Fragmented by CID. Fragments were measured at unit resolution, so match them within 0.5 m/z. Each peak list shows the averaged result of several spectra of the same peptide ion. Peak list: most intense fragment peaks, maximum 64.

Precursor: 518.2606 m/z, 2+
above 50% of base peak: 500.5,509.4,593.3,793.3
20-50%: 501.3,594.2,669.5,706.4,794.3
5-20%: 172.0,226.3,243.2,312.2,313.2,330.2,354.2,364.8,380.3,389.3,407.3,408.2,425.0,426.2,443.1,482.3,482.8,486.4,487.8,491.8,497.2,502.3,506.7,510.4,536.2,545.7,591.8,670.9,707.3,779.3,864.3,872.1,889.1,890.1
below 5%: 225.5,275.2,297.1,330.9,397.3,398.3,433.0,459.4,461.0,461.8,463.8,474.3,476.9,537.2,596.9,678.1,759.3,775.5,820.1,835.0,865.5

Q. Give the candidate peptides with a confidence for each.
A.
  NGASLGEM(+15.99)IK, probability 99%

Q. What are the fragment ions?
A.
407.3 → y3
536.2 → y4
593.3 → y5
706.4 → y6
793.3 → y7
864.3 → y8
172.0 → b2
243.2 → b3
330.2 → b4
443.1 → b5
500.5 → b6
389.3 → y3-H2O
775.5 → y7-H2O
312.2 → b4-H2O
313.2 → b4-NH3
482.3 → b6-H2O
759.3 → b8-NH3
509.4 → parent-H2O 2+
537.2 → y4 isotope
594.2 → y5 isotope
707.3 → y6 isotope
794.3 → y7 isotope